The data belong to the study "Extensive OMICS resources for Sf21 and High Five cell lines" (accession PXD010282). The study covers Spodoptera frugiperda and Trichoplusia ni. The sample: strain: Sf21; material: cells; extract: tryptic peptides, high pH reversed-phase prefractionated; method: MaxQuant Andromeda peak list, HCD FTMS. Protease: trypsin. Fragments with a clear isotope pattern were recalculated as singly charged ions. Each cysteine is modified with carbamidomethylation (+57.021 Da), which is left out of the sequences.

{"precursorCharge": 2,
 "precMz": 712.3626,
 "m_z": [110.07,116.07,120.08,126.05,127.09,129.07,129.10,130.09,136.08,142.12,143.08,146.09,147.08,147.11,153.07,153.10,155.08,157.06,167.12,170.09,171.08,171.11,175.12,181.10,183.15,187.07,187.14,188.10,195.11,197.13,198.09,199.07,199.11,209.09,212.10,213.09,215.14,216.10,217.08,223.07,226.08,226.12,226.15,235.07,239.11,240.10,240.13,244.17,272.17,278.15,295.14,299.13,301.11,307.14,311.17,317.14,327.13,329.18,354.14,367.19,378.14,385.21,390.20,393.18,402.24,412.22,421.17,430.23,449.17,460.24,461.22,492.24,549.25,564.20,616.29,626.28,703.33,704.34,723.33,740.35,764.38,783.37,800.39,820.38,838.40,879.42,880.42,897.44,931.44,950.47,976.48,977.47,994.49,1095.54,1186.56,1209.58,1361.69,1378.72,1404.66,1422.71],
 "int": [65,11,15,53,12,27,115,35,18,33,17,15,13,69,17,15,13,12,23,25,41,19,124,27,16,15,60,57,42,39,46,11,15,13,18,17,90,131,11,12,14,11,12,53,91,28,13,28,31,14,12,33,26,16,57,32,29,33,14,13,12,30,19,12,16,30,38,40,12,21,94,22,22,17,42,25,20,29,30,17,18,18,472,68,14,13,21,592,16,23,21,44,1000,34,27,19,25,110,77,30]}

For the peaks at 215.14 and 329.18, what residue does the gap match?
The two peaks differ by 114.04; this matches asparagine (N), residue mass 114.04.

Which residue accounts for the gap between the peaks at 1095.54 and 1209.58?
The gap equals 114.04 and corresponds to asparagine (N), which has a residue mass of 114.04.

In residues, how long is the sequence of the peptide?
The peptide has 13 residues.

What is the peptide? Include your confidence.
LTNTPPPPNTTDR (99%)

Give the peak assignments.
994.49 → y9
897.44 → y8
800.39 → y7
216.10 → int(TN)
175.12 → y1
215.14 → b2
187.14 → a2
188.10 → int(TN-CO)
311.17 → b3-H2O
198.09 → int(TN-H2O)
977.47 → y9-NH3
195.11 → int(PP)
430.23 → b4
197.13 → b2-H2O
1095.54 → y10
299.13 → int(TNT-H2O)
329.18 → b3
317.14 → int(TNT)
412.22 → b4-H2O
181.10 → int(TP-H2O)
626.28 → int(PPNTTD)
167.12 → int(PP-CO)
492.24 → y4
976.48 → y9-H2O
880.42 → y8-NH3
703.33 → y6
171.11 → int(TP-CO)
1209.58 → y11
783.37 → y7-NH3
212.10 → int(PN)
402.24 → a4
199.11 → int(TP)
879.42 → y8-H2O
217.08 → int(TD)
199.07 → int(TD-H2O)

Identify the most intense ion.
m/z 994.49 = y9; the last 9 residues (PPPPNTTDR), charge 1+.